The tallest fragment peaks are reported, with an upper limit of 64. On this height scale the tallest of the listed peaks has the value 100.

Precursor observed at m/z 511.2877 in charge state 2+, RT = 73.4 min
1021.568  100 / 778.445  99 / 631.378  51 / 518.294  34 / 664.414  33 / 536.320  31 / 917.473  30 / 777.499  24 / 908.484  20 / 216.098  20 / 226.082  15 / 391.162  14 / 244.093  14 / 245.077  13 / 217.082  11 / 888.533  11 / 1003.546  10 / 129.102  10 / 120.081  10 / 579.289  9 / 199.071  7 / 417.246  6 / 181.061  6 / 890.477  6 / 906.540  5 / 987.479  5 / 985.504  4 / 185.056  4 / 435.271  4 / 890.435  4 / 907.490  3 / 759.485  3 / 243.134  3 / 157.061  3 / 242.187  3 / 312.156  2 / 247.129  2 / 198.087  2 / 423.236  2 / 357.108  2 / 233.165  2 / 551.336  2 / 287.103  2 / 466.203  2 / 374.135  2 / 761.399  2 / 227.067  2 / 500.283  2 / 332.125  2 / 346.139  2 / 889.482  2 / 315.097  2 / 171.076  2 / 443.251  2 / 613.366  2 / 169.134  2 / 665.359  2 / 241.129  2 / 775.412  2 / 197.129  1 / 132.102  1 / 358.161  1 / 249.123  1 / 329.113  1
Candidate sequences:
* DELKTFRL: 99%
Modifications: none
Chemical formula: C46H76N12O14
Monoisotopic mass: 1020.5604 Da
Mass error: +0.4 ppm
Backbone bonds with an ion: 6 of 7
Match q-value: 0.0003
Source protein: M-phase inducer phosphatase 2 (CDC25B, P30305)
Protein's organism: Homo sapiens
Neutral mass: 1020.561 Da
Assignments: parent at 1021.568 | y5 at 664.414 | y4 at 536.320 | y6 at 777.499 | b2 at 245.077 | a2 at 217.082 | y7-H2O at 888.533 | imm F at 120.081 | b7 at 890.477 | y7 at 906.540 | y3 at 435.271 | y6-H2O at 759.485 | b2-H2O at 227.067 | y1 at 132.102 | b3 at 358.161

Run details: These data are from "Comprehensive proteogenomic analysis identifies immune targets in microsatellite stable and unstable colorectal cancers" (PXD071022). Species: Homo sapiens. No enzymatic digestion preceded the measurement of these peptides. The instrument in this experiment was Orbitrap Ascend.